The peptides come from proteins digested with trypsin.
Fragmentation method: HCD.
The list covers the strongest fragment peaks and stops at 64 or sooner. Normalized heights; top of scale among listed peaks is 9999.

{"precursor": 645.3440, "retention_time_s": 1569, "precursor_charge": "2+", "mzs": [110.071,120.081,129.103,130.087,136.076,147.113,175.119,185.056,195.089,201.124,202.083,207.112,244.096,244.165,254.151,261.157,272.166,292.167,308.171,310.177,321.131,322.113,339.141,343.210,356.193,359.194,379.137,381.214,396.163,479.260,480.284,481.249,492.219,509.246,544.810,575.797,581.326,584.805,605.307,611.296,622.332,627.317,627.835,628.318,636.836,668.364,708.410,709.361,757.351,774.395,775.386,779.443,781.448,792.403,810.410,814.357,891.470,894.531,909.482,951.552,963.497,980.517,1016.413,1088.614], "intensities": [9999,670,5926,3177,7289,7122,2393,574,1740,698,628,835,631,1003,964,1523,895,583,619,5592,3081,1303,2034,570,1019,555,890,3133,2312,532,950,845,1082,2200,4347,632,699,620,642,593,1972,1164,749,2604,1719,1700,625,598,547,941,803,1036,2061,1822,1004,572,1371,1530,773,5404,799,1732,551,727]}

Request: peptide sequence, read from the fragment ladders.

Taking the precursor at m/z 645.3440 with its charge of 2+, we get a neutral mass of 1288.673 Da.

Reading from the C-terminal end, the y series starts at water plus a proton (19.018):
y1 147.113: +128.095 = K
y2 310.177: +163.064 = Y
y3 381.214: +71.037 = A
y4 480.284: +99.070 = V
y5 581.326: +101.042 = T
y6 668.364: +87.038 = S
y7 781.448: +113.084 = L/I
y8 894.531: +113.083 = L/I
y9 951.552: +57.021 = G
y10 1088.614: +137.062 = H
From the last y ion to the intact peptide (MH+): 201.07 = a gap that fits N + S (order open)

Start at 1.007 (a proton) and follow the b series from the N-terminus:
b2 202.083: +201.076 = a gap that fits N + S (order open)
b3 339.141: +137.058 = H
b4 396.163: +57.022 = G
b5 509.246: +113.083 = L/I
b6 622.332: +113.086 = L/I
b7 709.361: +87.029 = S
b8 810.410: +101.049 = T
b9 909.482: +99.072 = V
b10 980.517: +71.035 = A
How far from the last b ion to MH+ minus water? 291.15 = a gap that fits K + Y (order open)

Reading, N- to C-terminus: (201.076 Da)HGLLSTVAYK (unresolved stretches are given as masses). Any L could be I.

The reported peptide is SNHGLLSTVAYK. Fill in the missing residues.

The gap of 201.076 is SN, calculated 201.075.
Its calculated mass is 1288.678 Da, and the precursor gives 1288.673.

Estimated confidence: very strong
Identified fragments: 110.071 = imm. H, 136.076 = imm. Y, 147.113 = y1, 129.103 = y1-H2O, 310.177 = y2, 951.552 = y9, 544.810 = y10^2, 130.087 = y1-NH3, 381.214 = y3, 321.131 = b3-H2O, 396.163 = b4, 509.246 = b5, 781.448 = y7, 339.141 = b3, 622.332 = b6, 792.403 = b8-H2O, 195.089 = int HG, 980.517 = b10, 636.836 = p-NH3^2, 668.364 = y6, 894.531 = y8, 891.470 = b9-H2O, 322.113 = b3-NH3, 492.219 = b5-NH3, 810.410 = b8, 480.284 = y4, 379.137 = b4-NH3, 963.497 = b10-NH3, 909.482 = b9, 1088.614 = y10, 581.326 = y5, 201.124 = int LS, 605.307 = b6-NH3, 202.083 = b2, 308.171 = int HGL, 709.361 = b7, 292.167 = y2-H2O, 185.056 = b2-NH3, 359.194 = int STVA